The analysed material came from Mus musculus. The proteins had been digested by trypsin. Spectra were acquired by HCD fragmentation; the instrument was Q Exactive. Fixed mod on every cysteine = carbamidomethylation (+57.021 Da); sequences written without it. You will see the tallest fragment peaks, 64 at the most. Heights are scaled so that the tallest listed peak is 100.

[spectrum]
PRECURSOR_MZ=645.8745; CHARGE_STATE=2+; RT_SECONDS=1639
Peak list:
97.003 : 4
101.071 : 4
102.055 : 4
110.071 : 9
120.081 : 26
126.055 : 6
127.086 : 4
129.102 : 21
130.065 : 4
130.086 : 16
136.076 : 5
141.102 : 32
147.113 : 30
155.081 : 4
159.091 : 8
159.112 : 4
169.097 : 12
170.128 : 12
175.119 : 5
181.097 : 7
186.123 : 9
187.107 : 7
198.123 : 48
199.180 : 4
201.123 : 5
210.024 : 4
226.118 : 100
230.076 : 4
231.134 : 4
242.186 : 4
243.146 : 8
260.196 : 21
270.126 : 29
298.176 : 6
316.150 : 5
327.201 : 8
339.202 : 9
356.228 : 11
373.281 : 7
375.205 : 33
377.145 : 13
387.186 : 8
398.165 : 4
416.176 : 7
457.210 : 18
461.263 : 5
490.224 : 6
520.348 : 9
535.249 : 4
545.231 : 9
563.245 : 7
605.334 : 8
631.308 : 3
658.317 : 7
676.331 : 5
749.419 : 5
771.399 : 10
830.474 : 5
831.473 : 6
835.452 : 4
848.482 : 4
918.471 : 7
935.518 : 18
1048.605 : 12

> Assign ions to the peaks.
147.113 y1 +K, 260.196 y2 +L, 373.281 y3 +I, 935.518 y8, 1048.605 y9 +L, 243.146 b2 +KN, 356.228 b3 +L, 918.471 b8, 129.102 y1-H2O, 130.086 y1-NH3, 242.186 y2-H2O, 226.118 b2-NH3, 339.202 b3-NH3, 136.076 imm(Y)

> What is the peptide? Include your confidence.
KNLAYVDNILK
Confidence: 0.99

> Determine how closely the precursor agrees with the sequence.
Calculated m/z 645.8744 implies an error of +0.1 ppm.